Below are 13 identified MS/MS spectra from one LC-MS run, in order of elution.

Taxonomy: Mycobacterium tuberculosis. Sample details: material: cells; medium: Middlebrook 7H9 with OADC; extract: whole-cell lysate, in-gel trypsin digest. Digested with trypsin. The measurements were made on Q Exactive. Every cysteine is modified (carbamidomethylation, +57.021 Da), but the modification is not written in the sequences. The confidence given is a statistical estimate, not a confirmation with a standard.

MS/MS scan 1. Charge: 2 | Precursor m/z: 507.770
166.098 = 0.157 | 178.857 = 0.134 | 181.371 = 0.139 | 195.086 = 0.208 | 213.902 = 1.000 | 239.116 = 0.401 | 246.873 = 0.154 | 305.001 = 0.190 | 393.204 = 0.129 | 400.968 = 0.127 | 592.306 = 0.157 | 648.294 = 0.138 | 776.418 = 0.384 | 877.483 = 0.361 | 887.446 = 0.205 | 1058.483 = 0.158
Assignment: HTAISTTQR
Certainty: fairly high, 90%
Modified residues: none; Share of listed intensity explained: 32%; Cleavages seen: 3 of 8; Order not shown by the fragments: A3-I4, S5-R9
Fragment ions: 239.116 [b2]; 592.306 [y5]; 776.418 [y7]; 877.483 [y8]

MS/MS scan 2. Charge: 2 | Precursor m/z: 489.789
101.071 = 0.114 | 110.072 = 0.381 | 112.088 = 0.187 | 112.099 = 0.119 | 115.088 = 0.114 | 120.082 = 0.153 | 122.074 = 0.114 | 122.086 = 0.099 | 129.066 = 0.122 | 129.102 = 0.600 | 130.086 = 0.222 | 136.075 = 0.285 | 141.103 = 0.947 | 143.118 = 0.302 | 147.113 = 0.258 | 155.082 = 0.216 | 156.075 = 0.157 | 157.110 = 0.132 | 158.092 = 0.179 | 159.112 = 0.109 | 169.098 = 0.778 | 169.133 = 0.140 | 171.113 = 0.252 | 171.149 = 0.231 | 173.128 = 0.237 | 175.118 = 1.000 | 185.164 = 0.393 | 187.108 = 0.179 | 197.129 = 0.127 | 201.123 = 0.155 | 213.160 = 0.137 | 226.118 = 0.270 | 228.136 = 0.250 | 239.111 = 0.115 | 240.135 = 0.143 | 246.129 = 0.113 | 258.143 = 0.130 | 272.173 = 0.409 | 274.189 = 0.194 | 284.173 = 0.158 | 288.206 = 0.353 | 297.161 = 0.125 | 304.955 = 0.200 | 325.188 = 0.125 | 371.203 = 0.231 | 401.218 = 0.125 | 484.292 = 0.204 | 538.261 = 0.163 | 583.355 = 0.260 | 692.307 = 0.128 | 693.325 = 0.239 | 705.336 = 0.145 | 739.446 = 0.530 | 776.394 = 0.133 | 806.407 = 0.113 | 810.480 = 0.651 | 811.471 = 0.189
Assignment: APAGVVLSHK
Certainty: high, 99%
Modified residues: none; Share of listed intensity explained: 43%; Cleavages seen: 8 of 9; Order not shown by the fragments: A1-P2
Fragment ions: 110.072 [immonium H]; 129.102 [y1-H2O]; 130.086 [y1-NH3]; 141.103 [a2]; 147.113 [y1]; 169.098 [b2]; 226.118 [int. PAG]; 228.136 [int. AGV]; 240.135 [b3]; 284.173 [y2]; 297.161 [b4]; 325.188 [int. PAGV]; 371.203 [y3]; 484.292 [y4]; 583.355 [y5]; 739.446 [y7]; 810.480 [y8]

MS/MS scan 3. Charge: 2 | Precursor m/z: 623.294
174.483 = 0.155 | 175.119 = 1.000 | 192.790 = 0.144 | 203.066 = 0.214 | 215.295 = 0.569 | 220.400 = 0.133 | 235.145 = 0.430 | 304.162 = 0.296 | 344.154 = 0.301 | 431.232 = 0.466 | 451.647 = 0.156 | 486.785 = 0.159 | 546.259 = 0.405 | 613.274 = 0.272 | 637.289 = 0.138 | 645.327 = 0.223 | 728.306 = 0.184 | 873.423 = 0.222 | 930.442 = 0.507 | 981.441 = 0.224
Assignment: SDIGNNVDGAQR
Certainty: high, 99%
Modified residues: none; Share of listed intensity explained: 49%; Cleavages seen: 7 of 11; Order not shown by the fragments: S1-D2, G9-Q11
Fragment ions: 175.119 [y1]; 203.066 [b2]; 431.232 [y4]; 546.259 [y5]; 645.327 [y6]; 873.423 [y8]; 930.442 [y9]

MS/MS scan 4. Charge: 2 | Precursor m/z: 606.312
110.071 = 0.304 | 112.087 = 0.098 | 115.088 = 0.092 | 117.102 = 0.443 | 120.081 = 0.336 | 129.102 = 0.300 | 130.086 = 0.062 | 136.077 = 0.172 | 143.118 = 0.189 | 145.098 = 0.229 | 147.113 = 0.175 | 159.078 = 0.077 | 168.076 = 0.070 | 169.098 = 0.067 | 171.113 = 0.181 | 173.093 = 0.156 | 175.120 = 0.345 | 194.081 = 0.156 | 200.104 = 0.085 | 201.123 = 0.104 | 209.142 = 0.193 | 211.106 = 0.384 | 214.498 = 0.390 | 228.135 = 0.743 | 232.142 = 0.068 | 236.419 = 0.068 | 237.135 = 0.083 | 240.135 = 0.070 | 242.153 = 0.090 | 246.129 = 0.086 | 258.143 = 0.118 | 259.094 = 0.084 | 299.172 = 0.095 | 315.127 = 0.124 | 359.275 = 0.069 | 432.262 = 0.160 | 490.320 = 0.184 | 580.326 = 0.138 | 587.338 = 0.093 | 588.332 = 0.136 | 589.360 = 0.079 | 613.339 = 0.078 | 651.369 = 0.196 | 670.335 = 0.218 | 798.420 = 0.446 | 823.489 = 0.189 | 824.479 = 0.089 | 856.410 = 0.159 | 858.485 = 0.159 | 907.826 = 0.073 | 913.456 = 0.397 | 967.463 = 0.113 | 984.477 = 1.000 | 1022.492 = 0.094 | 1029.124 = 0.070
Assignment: VQADFANYRK
Certainty: high, 99%
Modified residues: none; Share of listed intensity explained: 46%; Cleavages seen: 6 of 9; Order not shown by the fragments: V1-Q2, N7-R9
Fragment ions: 112.087 [immonium R-NH3]; 120.081 [immonium F]; 129.102 [y1-H2O]; 130.086 [y1-NH3]; 136.077 [immonium Y]; 147.113 [y1]; 200.104 [int. QA]; 211.106 [b2-NH3]; 228.135 [b2]; 299.172 [b3]; 580.326 [y4]; 651.369 [y5]; 798.420 [y6]; 913.456 [y7]; 967.463 [y8-NH3]; 984.477 [y8]

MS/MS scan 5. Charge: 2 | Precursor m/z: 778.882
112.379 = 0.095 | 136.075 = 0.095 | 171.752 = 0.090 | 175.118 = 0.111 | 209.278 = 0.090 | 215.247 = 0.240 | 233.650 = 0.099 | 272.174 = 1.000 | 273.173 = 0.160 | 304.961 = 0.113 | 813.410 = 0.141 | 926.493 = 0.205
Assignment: ADDTEVIGGVNVDPR
Certainty: fairly high, 90%
Modified residues: none; Share of listed intensity explained: 60%; Cleavages seen: 4 of 14; Order not shown by the fragments: A1-V6, G8-D13
Fragment ions: 175.118 [y1]; 272.174 [y2]; 813.410 [y8]; 926.493 [y9]

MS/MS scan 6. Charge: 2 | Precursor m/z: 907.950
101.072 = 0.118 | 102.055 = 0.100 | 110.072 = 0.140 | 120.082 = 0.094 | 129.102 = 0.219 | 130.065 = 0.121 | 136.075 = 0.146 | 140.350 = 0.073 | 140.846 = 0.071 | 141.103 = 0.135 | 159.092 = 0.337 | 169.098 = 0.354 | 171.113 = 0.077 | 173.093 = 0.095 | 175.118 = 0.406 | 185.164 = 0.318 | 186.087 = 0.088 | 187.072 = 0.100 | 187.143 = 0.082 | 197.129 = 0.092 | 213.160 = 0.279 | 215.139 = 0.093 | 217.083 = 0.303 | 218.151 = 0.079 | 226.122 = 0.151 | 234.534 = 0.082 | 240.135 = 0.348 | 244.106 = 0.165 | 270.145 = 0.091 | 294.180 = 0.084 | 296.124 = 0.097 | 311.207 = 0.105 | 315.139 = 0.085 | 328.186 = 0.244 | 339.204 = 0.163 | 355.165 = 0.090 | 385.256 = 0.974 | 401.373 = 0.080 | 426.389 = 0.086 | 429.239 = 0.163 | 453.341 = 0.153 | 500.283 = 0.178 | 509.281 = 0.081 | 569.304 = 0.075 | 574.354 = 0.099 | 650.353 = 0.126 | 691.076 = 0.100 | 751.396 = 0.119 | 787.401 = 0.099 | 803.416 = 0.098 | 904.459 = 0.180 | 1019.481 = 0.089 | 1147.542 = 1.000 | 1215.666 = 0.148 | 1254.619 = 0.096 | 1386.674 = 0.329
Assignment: VLDTPAAPSGSFGDDPLR
Certainty: fairly high, 90%
Modified residues: none; Share of listed intensity explained: 54%; Cleavages seen: 7 of 17; Order not shown by the fragments: V1-L2, P5-A7, P8-D14, P16-L17
Fragment ions: 120.082 [immonium F]; 141.103 [int. PA-CO]; 169.098 [int. PA]; 175.118 [y1]; 185.164 [a2]; 213.160 [b2]; 217.083 [int. DT]; 240.135 [int. PAA]; 270.145 [int. TPA]; 328.186 [b3]; 385.256 [y3]; 429.239 [b4]; 500.283 [y4]; 650.353 [b7-H2O]; 1147.542 [y11]; 1386.674 [y14]

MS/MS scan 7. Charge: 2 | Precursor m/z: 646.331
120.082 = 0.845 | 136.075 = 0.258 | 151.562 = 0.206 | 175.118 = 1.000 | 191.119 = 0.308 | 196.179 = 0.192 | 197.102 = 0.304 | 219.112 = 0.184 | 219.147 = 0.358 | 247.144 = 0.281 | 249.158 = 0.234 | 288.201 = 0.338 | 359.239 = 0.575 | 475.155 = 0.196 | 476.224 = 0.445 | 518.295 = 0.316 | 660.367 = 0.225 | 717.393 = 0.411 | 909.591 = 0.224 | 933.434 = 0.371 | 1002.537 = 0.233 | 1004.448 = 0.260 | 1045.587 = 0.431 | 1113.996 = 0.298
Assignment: GRFDVGWDALR
Certainty: fairly high, 90%
Modified residues: none; Share of listed intensity explained: 49%; Cleavages seen: 4 of 10; Order not shown by the fragments: G1-D4, V5-D8
Fragment ions: 120.082 [immonium F]; 175.118 [y1]; 197.102 [b2-NH3]; 288.201 [y2]; 359.239 [y3]; 476.224 [b4]; 933.434 [b8]; 1004.448 [b9]

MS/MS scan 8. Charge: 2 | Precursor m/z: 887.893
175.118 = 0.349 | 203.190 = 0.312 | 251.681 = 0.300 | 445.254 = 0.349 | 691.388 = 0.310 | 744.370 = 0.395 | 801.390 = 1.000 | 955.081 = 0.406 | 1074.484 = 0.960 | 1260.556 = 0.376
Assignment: GPSGDTWSWGPSDAAQR
Certainty: fairly high, 90%
Modified residues: none; Share of listed intensity explained: 72%; Cleavages seen: 6 of 16; Order not shown by the fragments: G1-T6, S8-W9, P11-D13, A14-Q16
Fragment ions: 175.118 [y1]; 445.254 [y4]; 744.370 [y7]; 801.390 [y8]; 1074.484 [y10]; 1260.556 [y11]

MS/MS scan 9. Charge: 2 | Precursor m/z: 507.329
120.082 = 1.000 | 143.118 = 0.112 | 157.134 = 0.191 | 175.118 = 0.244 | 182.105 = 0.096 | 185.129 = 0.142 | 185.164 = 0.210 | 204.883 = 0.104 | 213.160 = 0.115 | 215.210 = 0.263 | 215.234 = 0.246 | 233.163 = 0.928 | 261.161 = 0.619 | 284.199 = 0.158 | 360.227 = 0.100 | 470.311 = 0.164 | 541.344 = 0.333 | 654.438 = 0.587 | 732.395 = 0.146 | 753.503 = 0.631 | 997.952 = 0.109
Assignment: FLVLAPVVR
Certainty: high, 99%
Modified residues: none; Share of listed intensity explained: 80%; Cleavages seen: 5 of 8; Order not shown by the fragments: F1-L2, P6-V8
Fragment ions: 120.082 [immonium F]; 157.134 [int. LA-CO]; 175.118 [y1]; 185.129 [int. LA]; 213.160 [int. LV]; 233.163 [a2]; 261.161 [b2]; 284.199 [int. VLA]; 360.227 [b3]; 470.311 [y4]; 541.344 [y5]; 654.438 [y6]; 753.503 [y7]

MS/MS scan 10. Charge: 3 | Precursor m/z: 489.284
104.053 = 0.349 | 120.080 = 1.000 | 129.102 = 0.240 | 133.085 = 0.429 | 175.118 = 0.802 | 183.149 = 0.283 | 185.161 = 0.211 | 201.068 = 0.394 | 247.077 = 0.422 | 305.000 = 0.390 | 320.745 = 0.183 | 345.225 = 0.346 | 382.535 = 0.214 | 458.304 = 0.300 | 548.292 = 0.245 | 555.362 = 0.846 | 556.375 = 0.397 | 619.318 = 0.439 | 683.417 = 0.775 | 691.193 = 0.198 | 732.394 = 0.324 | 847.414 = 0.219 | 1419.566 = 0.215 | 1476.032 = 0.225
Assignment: VGDEVLAVGAPLGLR
Certainty: fairly high, 90%
Modified residues: none; Share of listed intensity explained: 35%; Cleavages seen: 5 of 14; Order not shown by the fragments: V1-V8, G9-A10, G13-L14
Fragment ions: 129.102 [a2]; 175.118 [y1]; 345.225 [y3]; 458.304 [y4]; 555.362 [y5]; 683.417 [y7]

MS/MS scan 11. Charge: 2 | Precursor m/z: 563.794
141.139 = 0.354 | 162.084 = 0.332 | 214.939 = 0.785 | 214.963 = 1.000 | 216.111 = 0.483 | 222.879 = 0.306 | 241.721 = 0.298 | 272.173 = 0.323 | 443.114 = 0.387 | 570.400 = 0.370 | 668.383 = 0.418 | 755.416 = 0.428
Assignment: GWQSPWLPR
Certainty: fairly high, 90%
Modified residues: none; Share of listed intensity explained: 30%; Cleavages seen: 3 of 8; Order not shown by the fragments: G1-Q3, P5-L7, P8-R9
Fragment ions: 216.111 [a2]; 272.173 [y2]; 668.383 [y5]; 755.416 [y6]

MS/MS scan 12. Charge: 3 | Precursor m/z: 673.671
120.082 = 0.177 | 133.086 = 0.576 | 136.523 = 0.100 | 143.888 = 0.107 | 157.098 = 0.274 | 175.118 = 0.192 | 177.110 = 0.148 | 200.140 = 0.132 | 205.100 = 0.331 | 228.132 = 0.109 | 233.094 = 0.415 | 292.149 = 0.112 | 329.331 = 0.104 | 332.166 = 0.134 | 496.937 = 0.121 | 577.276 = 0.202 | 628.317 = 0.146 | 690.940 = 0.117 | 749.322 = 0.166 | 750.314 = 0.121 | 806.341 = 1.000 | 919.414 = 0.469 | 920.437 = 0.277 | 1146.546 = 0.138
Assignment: TMVATAAVQNLLGGDEAMAR
Certainty: fairly high, 90%
Modified residues: none; Share of listed intensity explained: 61%; Cleavages seen: 8 of 19; Order not shown by the fragments: T1-M2, A4-Q9, N10-L11, G14-D15, E16-A19
Fragment ions: 175.118 [y1]; 200.140 [int. VQ-CO]; 205.100 [a2]; 228.132 [int. VQ]; 233.094 [b2]; 332.166 [b3]; 577.276 [y5]; 628.317 [b7-H2O]; 749.322 [y7]; 806.341 [y8]; 919.414 [y9]; 1146.546 [y11]

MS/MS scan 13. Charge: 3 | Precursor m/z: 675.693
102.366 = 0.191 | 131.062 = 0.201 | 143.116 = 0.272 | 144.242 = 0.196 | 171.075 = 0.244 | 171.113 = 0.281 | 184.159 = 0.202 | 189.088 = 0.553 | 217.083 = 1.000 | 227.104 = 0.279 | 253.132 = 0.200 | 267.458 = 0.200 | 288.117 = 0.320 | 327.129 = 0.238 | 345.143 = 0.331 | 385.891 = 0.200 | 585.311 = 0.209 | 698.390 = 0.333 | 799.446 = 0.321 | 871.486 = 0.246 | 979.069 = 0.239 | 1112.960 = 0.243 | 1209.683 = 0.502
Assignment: SEAGIGLTSPELATLMAHVK
Certainty: fairly high, 90%
Modified residues: none; Share of listed intensity explained: 66%; Cleavages seen: 7 of 19; Order not shown by the fragments: S1-E2, I5-S9, P10-A13, M16-K20
Fragment ions: 143.116 [int. GI-CO]; 171.113 [int. GI]; 189.088 [a2]; 217.083 [b2]; 227.104 [int. PE]; 288.117 [b3]; 327.129 [b4-H2O]; 345.143 [b4]; 585.311 [y5]; 698.390 [y6]; 799.446 [y7]; 1209.683 [y11]